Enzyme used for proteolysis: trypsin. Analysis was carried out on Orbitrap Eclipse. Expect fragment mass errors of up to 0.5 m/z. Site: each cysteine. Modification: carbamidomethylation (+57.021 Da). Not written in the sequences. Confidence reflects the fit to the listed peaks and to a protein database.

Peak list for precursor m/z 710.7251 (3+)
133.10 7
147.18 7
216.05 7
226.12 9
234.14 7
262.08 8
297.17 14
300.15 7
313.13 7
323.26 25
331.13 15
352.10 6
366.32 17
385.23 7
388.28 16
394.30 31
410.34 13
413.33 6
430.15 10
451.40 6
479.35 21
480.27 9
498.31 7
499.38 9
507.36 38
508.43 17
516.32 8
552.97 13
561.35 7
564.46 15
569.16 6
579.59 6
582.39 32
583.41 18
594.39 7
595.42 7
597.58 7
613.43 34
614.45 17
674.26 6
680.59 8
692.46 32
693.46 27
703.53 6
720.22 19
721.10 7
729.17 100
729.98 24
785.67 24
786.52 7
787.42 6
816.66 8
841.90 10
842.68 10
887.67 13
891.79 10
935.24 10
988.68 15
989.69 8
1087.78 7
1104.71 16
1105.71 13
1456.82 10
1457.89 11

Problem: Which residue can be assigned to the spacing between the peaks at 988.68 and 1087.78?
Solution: The gap comes to 99.10. The residue that fits is valine (V), residue mass 99.07.

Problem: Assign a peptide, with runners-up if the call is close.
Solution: CTSVLLPNGTVTALTEGIRK - 0.99

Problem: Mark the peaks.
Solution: 147.18 -> y_1, 703.53 -> y_6, 816.66 -> y_7, 887.67 -> y_8, 988.68 -> y_9, 1087.78 -> y_10, 680.59 -> y_13²⁺, 1456.82 -> y_14, 729.17 -> y_14²⁺, 785.67 -> y_15²⁺, 841.90 -> y_16²⁺, 891.79 -> y_17²⁺, 935.24 -> y_18²⁺, 262.08 -> b_2, 561.35 -> b_5, 674.26 -> b_6, 331.13 -> b_3-H2O, 430.15 -> b_4-H2O, 613.43 -> b_12-H2O²⁺, 133.10 -> a_1, 234.14 -> a_2, 989.69 -> y_9+i, 1457.89 -> y_14+i

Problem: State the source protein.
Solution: P-type Ca(2+) transporter (TGRH88_074790, A0A7J6K4B9), residues 663 to 682; the same sequence is also encoded elsewhere (other genes: 1).

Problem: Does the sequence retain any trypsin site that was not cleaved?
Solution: 1, on the C-terminal side of R19.